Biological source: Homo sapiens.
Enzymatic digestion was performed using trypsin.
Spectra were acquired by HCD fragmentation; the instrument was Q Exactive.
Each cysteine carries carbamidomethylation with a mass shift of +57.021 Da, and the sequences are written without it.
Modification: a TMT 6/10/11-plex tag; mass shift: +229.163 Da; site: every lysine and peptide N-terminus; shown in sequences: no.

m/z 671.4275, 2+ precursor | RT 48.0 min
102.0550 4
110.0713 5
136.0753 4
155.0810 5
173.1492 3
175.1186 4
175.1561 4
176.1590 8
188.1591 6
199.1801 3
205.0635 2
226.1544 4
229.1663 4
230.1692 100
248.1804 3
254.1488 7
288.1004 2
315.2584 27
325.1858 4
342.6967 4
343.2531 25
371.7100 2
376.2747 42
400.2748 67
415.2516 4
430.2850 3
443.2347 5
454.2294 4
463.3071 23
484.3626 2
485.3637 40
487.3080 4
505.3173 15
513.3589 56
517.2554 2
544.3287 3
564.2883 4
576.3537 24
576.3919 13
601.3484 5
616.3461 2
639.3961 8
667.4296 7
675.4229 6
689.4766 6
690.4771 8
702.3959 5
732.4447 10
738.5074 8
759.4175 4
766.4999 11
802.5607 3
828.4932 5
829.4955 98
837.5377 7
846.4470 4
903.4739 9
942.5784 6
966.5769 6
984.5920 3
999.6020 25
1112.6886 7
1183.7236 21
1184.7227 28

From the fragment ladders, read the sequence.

Precursor m/z 671.4275, charge 2+, neutral mass 1340.840 Da.

y series | from C-terminus | start H2O + H+ (19.018):
y1 376.2747: +357.2569 = K(+229.16)
y2 505.3173: +129.0426 = E
y3 576.3537: +71.0364 = A
y4 675.4229: +99.0692 = V
y5 732.4447: +57.0218 = G
y6 829.4955: +97.0508 = P
y7 942.5784: +113.0829 = L/I
y8 999.6020: +57.0236 = G
Last y ion to MH+: 342.25 = L/I with the terminal +229.16

From the N-terminus, the b series, with one proton (1.007) as its origin:
b1 343.2531: +342.2458 = L/I with the terminal +229.16
b2 400.2748: +57.0217 = G
b3 513.3589: +113.0841 = L/I
b5 667.4296: +154.0707 = a mass that would fit G + P
b6 766.4999: +99.0703 = V
b7 837.5377: +71.0378 = A
b8 966.5769: +129.0392 = E
MH+ less water exceeds the last b ion by 357.26, corresponding to K(+229.16)

The peptide that matches is IGLPGVAEK, with a calculated mass of 1340.843 Da. Telling L from I takes more than these masses.

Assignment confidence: almost certain
Peak annotations: 102.0550 imm(E); 155.0810 internal PG; 230.1692 cleaved tag; 254.1488 internal PGV; 315.2584 a1; 325.1858 internal GLPG; 343.2531 b1; 376.2747 y1; 400.2748 b2; 415.2516 y6^2; 454.2294 internal PGVAE; 485.3637 a3; 487.3080 y2-H2O; 505.3173 y2; 513.3589 b3; 576.3537 y3; 667.4296 b5; 675.4229 y4; 732.4447 y5; 738.5074 a6; 766.4999 b6; 829.4955 y6; 837.5377 b7; 942.5784 y7; 966.5769 b8; 999.6020 y8